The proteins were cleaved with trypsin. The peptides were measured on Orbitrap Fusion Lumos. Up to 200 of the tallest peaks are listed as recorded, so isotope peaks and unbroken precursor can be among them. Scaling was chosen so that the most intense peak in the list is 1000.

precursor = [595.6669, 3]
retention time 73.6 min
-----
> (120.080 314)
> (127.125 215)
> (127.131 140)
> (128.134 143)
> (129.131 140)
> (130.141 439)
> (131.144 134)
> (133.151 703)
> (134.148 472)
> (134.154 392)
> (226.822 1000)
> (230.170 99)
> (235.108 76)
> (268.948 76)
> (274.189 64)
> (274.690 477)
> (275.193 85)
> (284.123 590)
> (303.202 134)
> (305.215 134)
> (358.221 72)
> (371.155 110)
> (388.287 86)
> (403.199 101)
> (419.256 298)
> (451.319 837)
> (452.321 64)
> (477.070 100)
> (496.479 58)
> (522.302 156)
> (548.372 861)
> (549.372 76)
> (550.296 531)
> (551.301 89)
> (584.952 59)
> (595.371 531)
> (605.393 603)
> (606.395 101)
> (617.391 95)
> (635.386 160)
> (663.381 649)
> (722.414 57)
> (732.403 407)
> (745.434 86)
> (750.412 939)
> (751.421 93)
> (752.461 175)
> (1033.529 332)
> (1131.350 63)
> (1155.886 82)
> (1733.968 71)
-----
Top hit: [TMTpro]-NMLSPADFGPK[TMTpro], probability 99%
Modifications: a TMTpro tag on the N-terminus and a TMTpro tag on K11 | Monoisotopic mass: 1783.9788 Da | Error: +0.0 ppm | Cleavages seen: 8 of 10
Interpreted peaks: 451.319 y1, 548.372 y2, 274.690 y2 2+, 605.393 y3, 303.202 y3 2+, 752.461 y4, 419.256 b1, 550.296 b2, 663.381 b3, 750.412 b4, 1033.529 b7, 732.403 b4-H2O, 522.302 a2, 635.386 a3, 722.414 a4, 284.123 int(PAD), 371.155 int(SPAD), 120.080 imm(F), 305.215 whole tag, 127.125 reporter ion, 127.131 reporter ion, 128.134 reporter ion, 129.131 reporter ion, 130.141 reporter ion, 131.144 reporter ion, 133.151 reporter ion, 134.148 reporter ion, 134.154 reporter ion, 275.193 y2 2+ iso1, 452.321 y1 iso1, 549.372 y2 iso1, 551.301 b2 iso1, 606.395 y3 iso1, 751.421 b4 iso1